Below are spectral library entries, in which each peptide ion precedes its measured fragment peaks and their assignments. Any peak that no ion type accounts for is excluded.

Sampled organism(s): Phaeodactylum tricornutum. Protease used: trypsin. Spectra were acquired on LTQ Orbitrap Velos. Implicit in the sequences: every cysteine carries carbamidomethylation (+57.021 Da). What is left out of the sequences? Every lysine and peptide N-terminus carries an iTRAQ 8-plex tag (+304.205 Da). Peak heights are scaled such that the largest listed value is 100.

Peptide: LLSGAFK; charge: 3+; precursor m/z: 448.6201
101.071 3 int. GA-CO
129.066 2 int. GA
145.061 7 int. SG
191.118 7 int. AF-CO
216.098 6 int. SGA
219.113 2 int. AF
299.696 24 y2++
305.210 18 intact tag
390.299 8 a1
418.294 100 b1
451.316 100 y1
503.383 4 a2
531.377 29 b2
598.384 47 y2
600.399 5 b3-H2O
618.410 8 b3
657.420 9 b4-H2O
669.422 5 y3
675.432 41 b4
718.473 10 a5
726.442 8 y4
746.468 26 b5
813.475 8 y5
Confidence: 0.99

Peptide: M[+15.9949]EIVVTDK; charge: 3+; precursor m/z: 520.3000
102.055 22 imm E
305.211 15 intact tag
334.198 13 y3++
451.315 100 y1
514.303 19 p-H2O+++
581.285 21 b2
667.389 60 y3
694.373 35 b3
766.460 35 y4
793.437 54 b4
865.529 10 y5
892.505 13 b5
Confidence: 0.98

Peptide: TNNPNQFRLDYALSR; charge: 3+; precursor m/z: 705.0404
158.092 12 y1-NH3
175.119 53 y1
245.124 16 y2-NH3
305.210 13 intact tag
406.257 13 b1
446.272 7 y4
520.298 16 b2
609.335 80 y5
634.343 49 b3
638.836 8 b8++
695.389 8 b9++
699.038 59 p-H2O+++
699.369 100 p-NH3+++
724.360 17 y6
731.872 11 y12-NH3++
740.389 34 y12++
752.891 58 b10++
788.898 10 y13-NH3++
797.410 13 y13++
834.427 18 b11++
837.447 17 y7
854.432 40 y14++
869.946 26 b12++
926.480 19 b13++
970.003 9 b14++
1123.587 12 y9-NH3
1140.609 7 y9
1462.751 7 y12-NH3
Confidence: 0.99

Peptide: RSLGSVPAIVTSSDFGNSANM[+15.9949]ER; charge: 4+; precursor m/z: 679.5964
169.097 4 int. PA
175.119 4 y1
282.180 4 int. PAI
305.212 6 intact tag
391.147 4 int. TSSD
451.203 4 y3
452.777 15 b6++
501.301 5 b7++
512.713 3 y9-NH3++
521.229 3 y9++
536.823 91 b8++
565.240 12 y4
572.276 4 y5-CH4SO
593.364 100 b9++
636.280 10 y5
642.898 51 b10++
684.419 10 b11-H2O++
684.912 4 b11-NH3++
693.421 10 b11++
723.309 14 y6
727.939 5 b12-H2O++
830.372 10 y8-CH4SO
837.357 9 y7
837.968 22 b14++
877.352 6 y8-NH3
894.373 31 y8
904.547 18 b6
977.444 5 y9-CH4SO
1041.438 12 y9
1055.597 3 b8-NH3
1072.644 8 b8
1139.462 3 y10-NH3
1156.462 9 y10
1185.744 6 b9
1243.492 5 y11
1284.795 3 b10
1330.516 6 y12
1431.584 3 y13
Confidence: 0.99

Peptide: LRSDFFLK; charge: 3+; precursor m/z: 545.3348
305.210 13 intact tag
388.731 100 b4++
418.292 10 b1
451.316 60 y1
462.265 20 b5++
521.802 17 y6-H2O++
535.800 36 b6++
564.399 23 y2
592.340 18 b7++
711.468 9 y3
759.425 16 b4-NH3
776.456 10 b4
858.534 17 y4
906.495 9 b5-NH3
923.526 9 b5
1042.599 5 a6
1053.572 5 b6-NH3
1070.592 14 b6
1155.678 5 a7
1183.673 10 b7
Confidence: 0.99

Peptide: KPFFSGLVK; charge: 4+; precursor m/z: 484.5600
217.133 2 int. PF-CO
245.129 1 int. PF
275.695 16 y2++
305.210 4 intact tag
369.257 38 b1++
451.315 78 y1
491.317 25 b3++
536.248 1 int. PFFSG
550.383 40 y2
564.851 13 b4++
599.364 2 b5-H2O++
599.860 3 y8++
608.368 10 b5++
627.872 16 b6-H2O++
636.878 100 b6++
663.467 3 y3
684.411 2 b7-H2O++
693.419 55 b7++
720.485 4 y4
737.504 4 b1
807.522 5 y5
Confidence: 0.99